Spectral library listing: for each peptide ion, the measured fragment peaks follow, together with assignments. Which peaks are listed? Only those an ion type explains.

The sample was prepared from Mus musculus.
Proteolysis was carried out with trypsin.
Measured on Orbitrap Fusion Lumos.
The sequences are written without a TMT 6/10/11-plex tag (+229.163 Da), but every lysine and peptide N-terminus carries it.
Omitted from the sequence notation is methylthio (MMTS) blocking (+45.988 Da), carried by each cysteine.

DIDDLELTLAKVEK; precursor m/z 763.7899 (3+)
230.1701	999	whole tag
345.1971	462	b1
376.2757	547	y1
430.2862	111	a2
458.2815	136	b2
481.3257	158	y4²⁺
505.3183	396	y2
516.8448	197	y5²⁺
573.3076	536	b3
573.3863	175	y6²⁺
604.3867	368	y3
623.9100	129	y7²⁺
624.4117	160	y7²⁺ isotope
680.4526	233	y8²⁺
688.3352	927	b4
744.9741	80	y9²⁺
745.4756	96	y9²⁺ isotope
758.1201	365	prec-NH3³⁺
801.4194	304	b5
801.5159	314	y10²⁺
802.0173	507	y10²⁺ isotope
843.4898	296	b11²⁺
843.9912	384	b11²⁺ isotope
859.0290	191	y11²⁺
859.5307	347	y11²⁺ isotope
893.0240	123	b12²⁺
893.5254	206	b12²⁺ isotope
902.4666	76	a6
916.5421	106	y12²⁺
917.0435	190	y12²⁺ isotope
930.4614	621	b6
957.5444	129	b13²⁺
958.0463	245	b13²⁺ isotope
961.6442	214	y4
973.0823	116	y13²⁺
973.5854	257	y13²⁺ isotope
1032.6812	325	y5
1043.5453	193	b7
1126.5825	145	b8-H2O
1144.5927	123	b8
1145.7655	129	y6
1246.8125	127	y7
1328.7142	81	b10
1329.7152	85	b10 isotope
Match confidence: confident

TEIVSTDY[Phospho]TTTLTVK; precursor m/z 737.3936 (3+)
187.1442	67	int. TL-CO
215.1392	45	int. TL
216.0422	364	immonium Y(ph)
230.1704	192	whole tag
286.1038	54	int. STD-H2O
304.1143	48	int. STD
331.0694	45	int. DY[Phospho]-CO
331.2183	29	b1
345.0851	35	int. Y[Phospho]T
359.0644	110	int. DY[Phospho]
376.2762	790	y1
442.1016	62	int. TDY[Phospho]-H2O
460.1121	97	int. TDY[Phospho]
460.2612	187	b2
475.3448	523	y2
545.3500	41	a3
547.1442	81	int. STDY[Phospho]
558.3820	30	y3-H2O
573.3452	412	b3
576.3925	999	y3
644.4188	39	a4
671.4662	66	y4-H2O
672.4136	806	b4
689.4767	340	y4
741.4354	53	b5-H2O
759.4456	258	b5
772.5142	43	y5-H2O
790.5242	221	y5
842.4830	82	b6-H2O
860.4932	147	b6
891.5717	76	y6
957.5098	45	b7-H2O
975.5197	504	b7
992.6203	33	y7
1218.5497	105	b8
1301.5852	38	b9-H2O
1319.5963	44	b9
Match confidence: confident

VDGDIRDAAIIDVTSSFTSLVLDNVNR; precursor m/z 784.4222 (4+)
120.0807	290	immonium F
175.1189	69	y1
201.1235	46	int. VT
229.1182	63	int. DI
230.1702	120	whole tag
289.1619	57	y2
444.2659	80	b2
502.2736	271	y4
571.8043	106	b9²⁺
616.3143	215	b4
617.3010	279	y5
628.3463	306	b10²⁺
684.8881	155	b11²⁺
730.3849	430	y6
742.4021	999	b12²⁺
791.9368	328	b13²⁺
829.4528	417	y7
833.4553	76	b14-H2O²⁺
842.4597	169	b14²⁺
876.9697	137	b15-H2O²⁺
885.9760	109	b15²⁺
920.4857	339	b16-H2O²⁺
929.4916	144	b16²⁺
942.5366	124	y8
994.0203	43	b17-H2O²⁺
1029.5687	184	y9
1088.0609	97	b19-H2O²⁺
1097.0688	62	b19²⁺
1130.6158	130	y10
Match confidence: confident